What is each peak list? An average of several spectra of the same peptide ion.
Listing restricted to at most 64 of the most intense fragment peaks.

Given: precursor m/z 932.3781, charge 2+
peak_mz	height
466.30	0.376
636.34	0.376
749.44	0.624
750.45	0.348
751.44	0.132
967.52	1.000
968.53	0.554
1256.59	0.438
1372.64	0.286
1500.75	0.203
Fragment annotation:
  466.30 y4
  749.44 y7
  750.45 y7 M+1
  967.52 y9
  968.53 y9 M+1
  1256.59 y11
  1500.75 y13
Candidates:
1. AYEEDC[+57.0215]EFADPAGSFR - fairly confident
Modified residues: carbamidomethylation on C6
Backbone bonds with an ion: 5 of 15
Stretches of unproven order: A1-E3, E4-D5, C6-E7, F8-A9, D10-A12, G13-R16

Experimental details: The biological material was derived from Zea mays. Peptide fragmentation: HCD. The fragment scans are low resolution (about ±0.5 m/z).